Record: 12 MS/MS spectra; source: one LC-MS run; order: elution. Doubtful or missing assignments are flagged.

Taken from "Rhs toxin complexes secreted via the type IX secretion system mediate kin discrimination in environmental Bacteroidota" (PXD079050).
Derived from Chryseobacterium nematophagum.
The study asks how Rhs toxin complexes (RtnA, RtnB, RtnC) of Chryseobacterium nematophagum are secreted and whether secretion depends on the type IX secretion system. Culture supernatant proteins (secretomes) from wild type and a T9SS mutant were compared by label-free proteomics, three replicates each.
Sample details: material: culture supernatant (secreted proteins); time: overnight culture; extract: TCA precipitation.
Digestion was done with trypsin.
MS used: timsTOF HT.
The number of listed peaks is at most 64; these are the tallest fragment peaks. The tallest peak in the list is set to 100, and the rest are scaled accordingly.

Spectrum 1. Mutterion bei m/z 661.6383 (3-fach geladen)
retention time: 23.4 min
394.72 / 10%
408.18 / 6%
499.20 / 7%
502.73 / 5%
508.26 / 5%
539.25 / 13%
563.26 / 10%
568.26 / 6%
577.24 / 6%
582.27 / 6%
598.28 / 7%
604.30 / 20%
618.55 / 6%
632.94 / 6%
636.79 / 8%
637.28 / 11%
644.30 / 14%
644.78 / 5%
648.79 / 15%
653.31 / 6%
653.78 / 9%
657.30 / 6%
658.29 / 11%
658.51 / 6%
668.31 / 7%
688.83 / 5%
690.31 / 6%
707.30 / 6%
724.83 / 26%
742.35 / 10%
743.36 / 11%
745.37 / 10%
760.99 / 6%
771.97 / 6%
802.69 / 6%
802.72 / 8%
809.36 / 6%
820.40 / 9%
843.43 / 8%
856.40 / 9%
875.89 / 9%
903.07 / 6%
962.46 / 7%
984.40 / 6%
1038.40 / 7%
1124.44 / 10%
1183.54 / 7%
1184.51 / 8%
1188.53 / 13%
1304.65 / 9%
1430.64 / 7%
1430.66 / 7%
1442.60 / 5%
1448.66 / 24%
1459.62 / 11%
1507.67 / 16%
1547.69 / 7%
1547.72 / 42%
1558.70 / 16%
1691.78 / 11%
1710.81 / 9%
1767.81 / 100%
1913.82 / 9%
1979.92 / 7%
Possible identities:
* SQGYVNQESFTHGSSAQR [90%]
Theoretical neutral mass: 1981.8878 Da | Error: +2.6 ppm
Peaks accounted for:
y10++: 539.25
y13++: 724.83
y7: 742.35
y16-NH3++: 875.89
y11-H2O: 1188.53
y13-H2O: 1430.64
y13: 1448.66
y14: 1547.72
y15: 1710.81
y16: 1767.81

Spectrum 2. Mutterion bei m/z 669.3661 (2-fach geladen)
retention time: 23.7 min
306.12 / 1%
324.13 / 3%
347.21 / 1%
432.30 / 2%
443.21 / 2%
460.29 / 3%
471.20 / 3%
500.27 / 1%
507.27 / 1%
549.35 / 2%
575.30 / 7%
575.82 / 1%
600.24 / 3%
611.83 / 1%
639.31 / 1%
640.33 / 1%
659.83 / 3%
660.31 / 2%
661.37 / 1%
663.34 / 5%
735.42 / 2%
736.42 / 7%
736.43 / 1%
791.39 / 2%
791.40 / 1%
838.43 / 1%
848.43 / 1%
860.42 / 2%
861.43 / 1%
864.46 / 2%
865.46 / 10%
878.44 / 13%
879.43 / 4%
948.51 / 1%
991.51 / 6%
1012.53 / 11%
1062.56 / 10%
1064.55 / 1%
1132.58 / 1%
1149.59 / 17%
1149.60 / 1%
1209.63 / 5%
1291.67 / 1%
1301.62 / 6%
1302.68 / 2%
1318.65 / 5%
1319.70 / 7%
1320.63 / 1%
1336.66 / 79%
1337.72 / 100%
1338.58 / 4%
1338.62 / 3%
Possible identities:
* KFAISQSSVSQR [90%]
Theoretical neutral mass: 1336.7099 Da | Error: +5.8 ppm
Peaks accounted for:
b3: 347.21
a4: 432.30
b4: 460.29
y6: 663.34
y7: 791.40
y8-H2O: 860.42
y8: 878.44
b9: 948.51
y9: 991.51
y10: 1062.56
y11: 1209.63
prec: 1337.72

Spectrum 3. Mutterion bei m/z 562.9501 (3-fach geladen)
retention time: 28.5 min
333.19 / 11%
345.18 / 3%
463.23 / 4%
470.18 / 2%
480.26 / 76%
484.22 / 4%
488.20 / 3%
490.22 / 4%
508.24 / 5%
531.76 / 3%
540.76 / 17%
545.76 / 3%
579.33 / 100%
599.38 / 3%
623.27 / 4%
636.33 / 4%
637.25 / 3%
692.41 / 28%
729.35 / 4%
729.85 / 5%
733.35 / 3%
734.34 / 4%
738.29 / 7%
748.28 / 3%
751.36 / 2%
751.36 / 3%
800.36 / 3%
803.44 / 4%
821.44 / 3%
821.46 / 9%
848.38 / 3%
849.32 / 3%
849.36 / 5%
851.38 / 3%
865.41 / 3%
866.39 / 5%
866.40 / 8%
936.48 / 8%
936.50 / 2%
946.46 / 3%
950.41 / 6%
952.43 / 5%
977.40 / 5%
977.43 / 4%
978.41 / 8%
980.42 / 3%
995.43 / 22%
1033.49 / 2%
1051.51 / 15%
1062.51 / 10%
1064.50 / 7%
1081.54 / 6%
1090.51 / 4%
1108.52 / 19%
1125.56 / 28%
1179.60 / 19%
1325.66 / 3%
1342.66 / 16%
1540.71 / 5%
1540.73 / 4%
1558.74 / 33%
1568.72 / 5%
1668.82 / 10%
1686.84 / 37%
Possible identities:
* KTDYKDDEIVFSAR [99%]
Theoretical neutral mass: 1685.8261 Da | Error: +1.4 ppm
Peaks accounted for:
y3: 333.19
b3: 345.18
y4-NH3: 463.23
y4: 480.26
internal KDDE: 488.20
b4: 508.24
b9-H2O++: 545.76
y5: 579.33
b5: 636.33
y6: 692.41
y12++: 729.35
y12++ isotope: 729.85
b6-H2O: 733.35
b6-NH3: 734.34
b6: 751.36
y7-H2O: 803.44
y7: 821.46
b7-H2O: 848.38
b7-NH3: 849.36
b7: 866.39
y8: 936.48
b8-H2O: 977.43
b8-NH3: 978.41
b8: 995.43
y9-H2O: 1033.49
y9: 1051.51
b9-H2O: 1090.51
b9: 1108.52
y10: 1179.60
y11: 1342.66
y13-H2O: 1540.73
y13: 1558.74
prec: 1686.84

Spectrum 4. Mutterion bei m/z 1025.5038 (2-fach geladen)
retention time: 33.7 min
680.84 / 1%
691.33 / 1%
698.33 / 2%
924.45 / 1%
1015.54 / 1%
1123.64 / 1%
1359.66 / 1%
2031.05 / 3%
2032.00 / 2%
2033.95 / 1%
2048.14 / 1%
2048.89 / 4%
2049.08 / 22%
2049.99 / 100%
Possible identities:
* VTEVFDPEKQNSLEMQR [60%]
Peaks accounted for:
b6: 691.33
y11: 1359.66
prec: 2049.99

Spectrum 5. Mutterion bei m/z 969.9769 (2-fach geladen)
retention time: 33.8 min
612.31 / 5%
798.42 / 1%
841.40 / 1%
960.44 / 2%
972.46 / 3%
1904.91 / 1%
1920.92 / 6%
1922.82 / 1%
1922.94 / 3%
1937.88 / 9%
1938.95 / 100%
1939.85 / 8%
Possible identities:
* EKNANGNWLNSVPNPER [60%]
Peaks accounted for:
y5: 612.31
y7: 798.42
y15++: 841.40
prec: 1938.95

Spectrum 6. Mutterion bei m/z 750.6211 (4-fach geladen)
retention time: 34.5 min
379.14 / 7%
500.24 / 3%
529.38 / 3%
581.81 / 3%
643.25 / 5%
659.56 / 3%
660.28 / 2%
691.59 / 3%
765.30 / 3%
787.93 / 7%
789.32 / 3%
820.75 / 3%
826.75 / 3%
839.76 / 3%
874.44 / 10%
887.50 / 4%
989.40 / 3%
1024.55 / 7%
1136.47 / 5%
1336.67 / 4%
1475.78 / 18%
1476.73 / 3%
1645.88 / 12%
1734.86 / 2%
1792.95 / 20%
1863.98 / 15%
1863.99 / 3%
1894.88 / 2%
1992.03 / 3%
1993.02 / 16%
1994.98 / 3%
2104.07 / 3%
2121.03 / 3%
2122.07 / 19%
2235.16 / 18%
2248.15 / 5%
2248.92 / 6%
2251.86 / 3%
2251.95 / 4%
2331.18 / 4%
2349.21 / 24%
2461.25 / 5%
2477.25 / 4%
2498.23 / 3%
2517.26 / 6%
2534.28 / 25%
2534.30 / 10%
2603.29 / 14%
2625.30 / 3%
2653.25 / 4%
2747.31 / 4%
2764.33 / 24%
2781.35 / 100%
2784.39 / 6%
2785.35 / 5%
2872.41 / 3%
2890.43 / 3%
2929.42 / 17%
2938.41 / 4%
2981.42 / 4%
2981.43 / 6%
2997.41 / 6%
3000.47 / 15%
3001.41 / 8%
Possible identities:
* AFC[+57.0215]SGQNLEEAFAVGKEHHDQDIIRK [99%]
Theoretical neutral mass: 2998.4356 Da | Error: +6.6 ppm
Peaks accounted for:
b3: 379.14
y4: 529.38
b7: 765.30
y13++: 787.93
y23+++: 874.44
y7: 887.50
y8: 1024.55
b10: 1136.47
y12: 1475.78
y14: 1645.88
y15: 1792.95
y16: 1863.98
y17: 1993.02
y18-H2O: 2104.07
y18: 2122.07
y19: 2235.16
y20-H2O: 2331.18
y20: 2349.21
y21: 2477.25
y22-NH3: 2517.26
y22: 2534.28
y23-H2O: 2603.29
y24-NH3: 2764.33
y24: 2781.35

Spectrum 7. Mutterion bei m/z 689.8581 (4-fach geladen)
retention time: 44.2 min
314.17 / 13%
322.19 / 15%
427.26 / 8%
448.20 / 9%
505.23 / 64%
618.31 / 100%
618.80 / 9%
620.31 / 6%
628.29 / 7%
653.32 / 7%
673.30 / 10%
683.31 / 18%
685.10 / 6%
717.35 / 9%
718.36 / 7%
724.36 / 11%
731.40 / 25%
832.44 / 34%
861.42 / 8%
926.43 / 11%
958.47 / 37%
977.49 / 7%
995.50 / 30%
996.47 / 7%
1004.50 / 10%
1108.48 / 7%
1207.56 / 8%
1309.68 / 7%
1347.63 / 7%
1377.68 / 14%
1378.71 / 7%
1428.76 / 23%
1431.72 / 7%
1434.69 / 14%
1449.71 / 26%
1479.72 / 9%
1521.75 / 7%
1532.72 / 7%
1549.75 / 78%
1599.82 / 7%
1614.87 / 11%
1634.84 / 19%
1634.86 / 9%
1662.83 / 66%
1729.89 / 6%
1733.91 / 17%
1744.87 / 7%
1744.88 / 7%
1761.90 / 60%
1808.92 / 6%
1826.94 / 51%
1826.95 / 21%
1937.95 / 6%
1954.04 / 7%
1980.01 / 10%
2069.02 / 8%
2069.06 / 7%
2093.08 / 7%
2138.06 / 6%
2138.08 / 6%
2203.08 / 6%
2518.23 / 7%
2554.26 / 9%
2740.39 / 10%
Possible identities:
* AIELKPDM[+15.9949]ANAHQNLVYTIIGDDAK [90%]
Theoretical neutral mass: 2755.3851 Da | Error: +6.6 ppm
Peaks accounted for:
b3: 314.17
b4: 427.26
y4: 448.20
y5: 505.23
y6: 618.31
b13++: 718.36
y7: 731.40
y8: 832.44
y9-H2O: 977.49
y9: 995.50
b18-H2O++: 1004.50
prec++: 1378.71
a14: 1521.75
b14-NH3: 1532.72
b14: 1549.75
a15: 1634.84
b15: 1662.83
a16: 1733.91
b16-NH3: 1744.87
b16: 1761.90
y20-CH4SO: 2138.06
y23-H2O: 2554.26

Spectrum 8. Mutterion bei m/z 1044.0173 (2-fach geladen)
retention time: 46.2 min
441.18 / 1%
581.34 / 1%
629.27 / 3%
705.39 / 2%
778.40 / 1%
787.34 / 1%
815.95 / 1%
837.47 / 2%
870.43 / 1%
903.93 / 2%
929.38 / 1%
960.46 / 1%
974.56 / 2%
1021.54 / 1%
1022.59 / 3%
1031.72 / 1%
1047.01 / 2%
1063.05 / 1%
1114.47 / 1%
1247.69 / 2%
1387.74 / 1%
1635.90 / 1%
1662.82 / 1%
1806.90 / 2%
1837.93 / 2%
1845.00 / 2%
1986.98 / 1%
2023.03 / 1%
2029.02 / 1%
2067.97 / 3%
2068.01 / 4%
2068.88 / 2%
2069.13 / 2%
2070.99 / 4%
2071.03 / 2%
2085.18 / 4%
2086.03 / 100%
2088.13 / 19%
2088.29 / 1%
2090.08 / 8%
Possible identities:
* THQFDASYYGVLLQYPGK [90%]
Theoretical neutral mass: 2086.0160 Da | Error: +1.9 ppm
Peaks accounted for:
b5: 629.27
y6: 705.39
y14-H2O++: 778.40
b7: 787.34
y9: 974.56
y12: 1387.74

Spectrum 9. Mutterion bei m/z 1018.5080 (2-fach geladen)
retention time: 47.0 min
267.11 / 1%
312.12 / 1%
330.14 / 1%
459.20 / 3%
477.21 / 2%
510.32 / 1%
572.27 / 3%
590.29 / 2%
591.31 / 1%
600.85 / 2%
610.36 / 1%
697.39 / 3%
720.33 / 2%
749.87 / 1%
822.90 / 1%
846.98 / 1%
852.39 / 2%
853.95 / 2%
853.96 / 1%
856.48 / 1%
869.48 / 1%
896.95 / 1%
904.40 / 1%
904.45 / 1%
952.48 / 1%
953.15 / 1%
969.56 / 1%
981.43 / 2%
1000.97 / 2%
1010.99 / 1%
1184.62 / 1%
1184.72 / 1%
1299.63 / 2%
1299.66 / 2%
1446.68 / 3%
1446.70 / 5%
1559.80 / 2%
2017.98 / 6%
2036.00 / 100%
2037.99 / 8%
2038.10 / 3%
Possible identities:
* NNTFIFDESSALSTFSKK [99%]
Theoretical neutral mass: 2034.9898 Da | Error: +5.7 ppm
Peaks accounted for:
b3-H2O: 312.12
b3: 330.14
b4-H2O: 459.20
b4: 477.21
b5: 590.29
y5: 610.36
y6: 697.39
b6-NH3: 720.33
b7: 852.39
y15++: 853.95
y16++: 904.45
y17-H2O++: 952.48
b8: 981.43
y11: 1184.62
y12: 1299.63
y13: 1446.70
y14: 1559.80
prec: 2036.00

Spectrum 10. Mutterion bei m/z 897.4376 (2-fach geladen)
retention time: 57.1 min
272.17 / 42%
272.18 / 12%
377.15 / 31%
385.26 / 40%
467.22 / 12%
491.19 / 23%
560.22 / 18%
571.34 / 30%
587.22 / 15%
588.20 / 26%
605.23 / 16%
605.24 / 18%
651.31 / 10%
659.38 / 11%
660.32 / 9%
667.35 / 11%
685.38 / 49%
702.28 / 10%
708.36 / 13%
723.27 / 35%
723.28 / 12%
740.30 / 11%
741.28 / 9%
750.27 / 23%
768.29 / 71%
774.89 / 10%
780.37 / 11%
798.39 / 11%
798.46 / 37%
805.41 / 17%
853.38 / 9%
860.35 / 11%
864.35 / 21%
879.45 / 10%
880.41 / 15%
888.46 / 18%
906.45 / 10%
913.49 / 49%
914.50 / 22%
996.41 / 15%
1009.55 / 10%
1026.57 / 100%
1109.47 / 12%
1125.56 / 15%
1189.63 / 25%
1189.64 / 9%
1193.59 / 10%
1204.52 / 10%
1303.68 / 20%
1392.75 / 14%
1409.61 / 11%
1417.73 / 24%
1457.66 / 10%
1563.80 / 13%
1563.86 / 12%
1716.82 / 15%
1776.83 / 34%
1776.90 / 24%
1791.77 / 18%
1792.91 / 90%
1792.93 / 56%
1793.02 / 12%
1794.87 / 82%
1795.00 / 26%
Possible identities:
* NDFNNYIDLNWIPR [99%]
Theoretical neutral mass: 1792.8533 Da | Error: +4.1 ppm
Peaks accounted for:
y2: 272.17
b3: 377.15
y3: 385.26
b4: 491.19
y4: 571.34
b5-H2O: 587.22
b5-NH3: 588.20
b5: 605.23
y5: 685.38
a6: 740.30
b6: 768.29
y6: 798.46
b7-NH3: 864.35
y7: 913.49
b8: 996.41
y8-NH3: 1009.55
y8: 1026.57
b9: 1109.47
y9: 1189.64
y10: 1303.68
b11: 1409.61
y11: 1417.73

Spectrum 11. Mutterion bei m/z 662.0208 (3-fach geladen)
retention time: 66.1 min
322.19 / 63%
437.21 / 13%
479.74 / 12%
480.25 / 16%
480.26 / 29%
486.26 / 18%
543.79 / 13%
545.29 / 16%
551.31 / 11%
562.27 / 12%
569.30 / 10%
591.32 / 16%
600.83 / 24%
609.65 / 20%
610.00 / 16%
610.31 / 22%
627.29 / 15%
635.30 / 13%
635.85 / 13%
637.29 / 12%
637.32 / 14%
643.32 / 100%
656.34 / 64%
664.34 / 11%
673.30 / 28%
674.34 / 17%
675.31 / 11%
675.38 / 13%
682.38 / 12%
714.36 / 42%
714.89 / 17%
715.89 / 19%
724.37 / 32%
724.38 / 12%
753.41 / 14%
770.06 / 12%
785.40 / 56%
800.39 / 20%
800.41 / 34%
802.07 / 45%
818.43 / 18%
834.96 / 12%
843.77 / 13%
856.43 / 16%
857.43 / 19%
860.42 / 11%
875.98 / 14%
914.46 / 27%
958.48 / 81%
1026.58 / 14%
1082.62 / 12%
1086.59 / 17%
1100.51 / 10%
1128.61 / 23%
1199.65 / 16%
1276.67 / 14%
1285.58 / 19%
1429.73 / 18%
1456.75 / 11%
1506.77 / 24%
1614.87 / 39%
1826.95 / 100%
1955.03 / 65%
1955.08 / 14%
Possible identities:
* SEVIIKEDLTAAAYAAYR [90%]
Theoretical neutral mass: 1983.0313 Da | Error: +4.7 ppm
Peaks accounted for:
y4: 480.25
internal IKED: 486.26
b11-H2O++: 591.32
b12++: 635.85
y5: 643.32
prec-NH3+++: 656.34
y6: 714.36
y7: 785.40
y15++: 834.96
y8: 856.43
y16-NH3++: 875.98
b10: 1128.61
b11: 1199.65

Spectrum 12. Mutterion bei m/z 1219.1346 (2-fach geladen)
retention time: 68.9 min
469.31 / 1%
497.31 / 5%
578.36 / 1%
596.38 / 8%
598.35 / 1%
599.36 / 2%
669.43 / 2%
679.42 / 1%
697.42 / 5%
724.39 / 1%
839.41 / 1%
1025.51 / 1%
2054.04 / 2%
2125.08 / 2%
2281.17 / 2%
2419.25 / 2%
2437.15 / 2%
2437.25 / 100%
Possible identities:
* GVGVALVTPFNEDLSVDFESLTK [90%]
Theoretical neutral mass: 2436.2424 Da | Error: +5.0 ppm
Peaks accounted for:
a6: 469.31
b6: 497.31
b7-H2O: 578.36
b7: 596.38
a8: 669.43
b8-H2O: 679.42
b8: 697.42
y6: 724.39
y7: 839.41
y9: 1025.51
y18: 2054.04
y19: 2125.08
y21: 2281.17
prec: 2437.25